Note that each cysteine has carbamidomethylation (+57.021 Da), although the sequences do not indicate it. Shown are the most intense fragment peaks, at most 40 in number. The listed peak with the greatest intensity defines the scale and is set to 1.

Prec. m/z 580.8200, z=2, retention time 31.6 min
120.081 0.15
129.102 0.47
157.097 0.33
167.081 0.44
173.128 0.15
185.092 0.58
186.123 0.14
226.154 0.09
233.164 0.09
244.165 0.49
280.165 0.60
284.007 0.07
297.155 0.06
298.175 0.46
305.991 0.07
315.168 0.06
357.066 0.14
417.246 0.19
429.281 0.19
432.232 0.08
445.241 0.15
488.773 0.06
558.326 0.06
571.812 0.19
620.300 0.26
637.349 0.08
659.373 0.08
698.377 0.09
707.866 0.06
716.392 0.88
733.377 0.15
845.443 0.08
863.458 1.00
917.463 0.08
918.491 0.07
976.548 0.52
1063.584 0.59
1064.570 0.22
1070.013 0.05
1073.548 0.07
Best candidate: PSLFGTEGKPK
Est. probability: 0.99
Molecular formula: C53H85N13O16 | Theoretical neutral mass: 1159.6237 Da | Explained intensity: 85% | Bond coverage: 8 of 10 | Protein match: SH3 domain-containing kinase-binding protein 1 (SH3KBP1, Q96B97) | Protein positions: 588-598 | Taxon: Homo sapiens | Measured neutral mass: 1159.625 Da
Ion assignments: y2 (244.165), y4 (429.281), y5 (558.326), y6 (659.373), y7 (716.392), y8 (863.458), y8(2+) (432.232), y9 (976.548), y9(2+) (488.773), y10 (1063.584), b2 (185.092), b3 (298.175), b4 (445.241), b9 (917.463), y1-18 (129.102), y2-18 (226.154), y7-18 (698.377), y8-18 (845.443), b2-18 (167.081), b3-18 (280.165), a2 (157.097), a4 (417.246), precursor-18(2+) (571.812), internal GK (186.123), internal EGK-18 (297.155), internal EGK (315.168), Imm-F (120.081)

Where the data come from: Species sampled: Homo sapiens. Ions fragmented via HCD.